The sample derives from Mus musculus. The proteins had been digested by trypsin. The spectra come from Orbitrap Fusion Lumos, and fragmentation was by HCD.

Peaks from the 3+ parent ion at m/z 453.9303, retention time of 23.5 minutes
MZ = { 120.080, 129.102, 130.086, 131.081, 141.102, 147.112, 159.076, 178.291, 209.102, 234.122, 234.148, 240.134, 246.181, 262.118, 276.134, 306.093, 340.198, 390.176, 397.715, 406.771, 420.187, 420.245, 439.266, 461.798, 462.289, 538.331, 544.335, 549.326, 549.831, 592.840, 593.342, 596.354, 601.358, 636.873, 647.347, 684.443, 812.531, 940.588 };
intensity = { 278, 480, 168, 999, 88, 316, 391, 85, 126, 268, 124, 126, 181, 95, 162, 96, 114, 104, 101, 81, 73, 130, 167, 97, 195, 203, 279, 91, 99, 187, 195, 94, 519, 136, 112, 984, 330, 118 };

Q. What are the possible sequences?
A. SANFQKPK[+114.0429]VVK
Estimated confidence: high

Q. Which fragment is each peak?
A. 131.081: a(2)+; 684.443: y(5)+; 601.358: y(9)++; 129.102: y(1)-H2O+; 159.076: b(2)+; 812.531: y(6)+; 147.112: y(1)+; 544.335: y(8)++; 120.080: immonium F; 234.122: int. NF-CO; 538.331: int. PK[+114.0429]VV; 462.289: y(7)-NH3++; 593.342: y(9)-NH3++ isotope; 592.840: y(9)-NH3++; 246.181: y(2)+; 130.086: y(1)-NH3+; 439.266: int. PK[+114.0429]V; 276.134: int. FQ; 636.873: y(10)++; 940.588: y(7)+; 340.198: int. PK[+114.0429]; 390.176: int. NFQ; 262.118: int. NF; 596.354: int. QKPK[+114.0429]; 406.771: y(6)++; 420.187: b(4)+

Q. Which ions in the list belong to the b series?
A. b2 and b4.

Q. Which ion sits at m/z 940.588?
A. What appears at m/z 940.588 is y(7)+, namely the last 7 residues (QKPKVVK), charge 1+.